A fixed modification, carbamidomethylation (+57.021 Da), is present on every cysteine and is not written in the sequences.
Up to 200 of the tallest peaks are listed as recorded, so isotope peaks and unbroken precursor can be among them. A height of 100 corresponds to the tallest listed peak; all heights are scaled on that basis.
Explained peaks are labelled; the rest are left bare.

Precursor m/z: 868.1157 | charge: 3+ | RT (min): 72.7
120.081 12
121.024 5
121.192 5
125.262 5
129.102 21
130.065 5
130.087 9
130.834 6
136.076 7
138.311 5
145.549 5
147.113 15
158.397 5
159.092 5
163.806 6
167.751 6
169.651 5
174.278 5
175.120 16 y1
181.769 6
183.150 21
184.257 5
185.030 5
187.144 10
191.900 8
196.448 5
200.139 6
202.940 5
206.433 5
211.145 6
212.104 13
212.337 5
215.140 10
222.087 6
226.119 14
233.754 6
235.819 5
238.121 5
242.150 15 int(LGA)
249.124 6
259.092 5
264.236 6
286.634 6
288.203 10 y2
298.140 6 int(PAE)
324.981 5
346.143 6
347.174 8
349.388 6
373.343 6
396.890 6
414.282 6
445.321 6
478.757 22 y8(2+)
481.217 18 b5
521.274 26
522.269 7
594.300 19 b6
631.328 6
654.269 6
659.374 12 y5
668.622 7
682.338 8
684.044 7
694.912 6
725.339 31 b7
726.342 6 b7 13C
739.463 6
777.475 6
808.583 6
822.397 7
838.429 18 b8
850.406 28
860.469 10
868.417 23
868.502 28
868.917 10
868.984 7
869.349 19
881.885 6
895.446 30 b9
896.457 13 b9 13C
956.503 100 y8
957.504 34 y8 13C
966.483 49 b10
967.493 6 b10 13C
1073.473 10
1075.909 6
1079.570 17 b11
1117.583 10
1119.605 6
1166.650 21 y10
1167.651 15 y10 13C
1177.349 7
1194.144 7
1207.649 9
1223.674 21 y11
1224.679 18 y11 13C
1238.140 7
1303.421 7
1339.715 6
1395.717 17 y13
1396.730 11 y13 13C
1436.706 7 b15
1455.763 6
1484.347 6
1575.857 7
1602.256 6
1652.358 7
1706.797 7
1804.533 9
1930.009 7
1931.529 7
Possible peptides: {"[+43.0058]-AATHGLMLGALQGDGPLPAELEELR": "firm"}
Modifications: carbamylation on the N-terminus; Formula: C112H184N32O37S; Monoisotopic mass: 2601.3221 Da; Matched intensity: 43%; Protein match: RUS family member 1 (RUSF1, Q96GQ5); Species: Homo sapiens; Residues whose order the peaks leave open: A1-G5, G13-D14, P16-L17, P18-E20, L21-E23

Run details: Organism of origin: Homo sapiens. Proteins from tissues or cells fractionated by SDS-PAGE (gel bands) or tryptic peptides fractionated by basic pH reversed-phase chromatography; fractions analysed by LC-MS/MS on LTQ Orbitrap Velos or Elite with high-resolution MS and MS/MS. Conditions of this sample: clinical group: histologically normal; time: adult; material: CD4+ T cells; extract: basic reversed-phase peptide fractionation; method: basic reversed-phase fractionation, LTQ Orbitrap Elite; fraction: 21. The peptides result from digestion with trypsin. Ion dissociation was performed by HCD.